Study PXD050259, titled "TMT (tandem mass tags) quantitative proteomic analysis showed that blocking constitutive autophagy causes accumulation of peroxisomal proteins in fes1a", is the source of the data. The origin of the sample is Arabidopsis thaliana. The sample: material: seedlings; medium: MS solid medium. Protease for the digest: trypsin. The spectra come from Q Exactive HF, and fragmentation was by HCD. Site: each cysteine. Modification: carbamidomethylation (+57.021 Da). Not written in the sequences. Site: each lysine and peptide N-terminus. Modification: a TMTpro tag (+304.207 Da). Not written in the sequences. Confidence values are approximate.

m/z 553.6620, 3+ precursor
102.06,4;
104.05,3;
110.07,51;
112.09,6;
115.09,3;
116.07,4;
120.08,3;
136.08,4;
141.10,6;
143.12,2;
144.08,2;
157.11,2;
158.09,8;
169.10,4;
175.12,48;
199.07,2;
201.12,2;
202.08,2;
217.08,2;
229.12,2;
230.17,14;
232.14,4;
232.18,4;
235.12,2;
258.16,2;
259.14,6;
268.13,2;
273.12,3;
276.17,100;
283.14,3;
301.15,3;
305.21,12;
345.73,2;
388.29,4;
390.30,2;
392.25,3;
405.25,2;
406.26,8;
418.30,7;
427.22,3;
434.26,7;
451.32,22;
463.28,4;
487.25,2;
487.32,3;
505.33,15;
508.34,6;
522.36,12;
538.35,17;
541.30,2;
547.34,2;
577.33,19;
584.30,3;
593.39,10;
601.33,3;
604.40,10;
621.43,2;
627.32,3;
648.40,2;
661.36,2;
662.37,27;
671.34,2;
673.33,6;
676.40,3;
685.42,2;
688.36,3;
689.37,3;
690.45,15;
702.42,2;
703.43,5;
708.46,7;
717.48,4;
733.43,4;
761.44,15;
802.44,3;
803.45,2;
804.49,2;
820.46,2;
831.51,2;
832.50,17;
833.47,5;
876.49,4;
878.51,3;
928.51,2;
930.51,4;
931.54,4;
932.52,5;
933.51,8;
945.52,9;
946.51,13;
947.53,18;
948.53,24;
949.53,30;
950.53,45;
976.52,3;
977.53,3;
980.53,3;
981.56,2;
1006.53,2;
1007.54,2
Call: ELDVAHPAAK [firm, 99%]
PTMs: only the fixed ones | Calculated mass: 1657.9649 Da | Precursor error: -0.4 ppm | Matched intensity: 25% | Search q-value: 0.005 | Precursor neutral mass: 1657.964 Da | Order taken from the database: A5-H6
Assigned peaks: Imm-H at 110.07, b3 at 662.37, y1 at 451.32, y4 at 690.45, y2-NH3 at 505.33, b4 at 761.44, y2 at 522.36, tag ion at 305.21, y3 at 593.39, a1 at 406.26, b1 at 434.26, Imm-E at 102.06, y4++ at 345.73, b2 at 547.34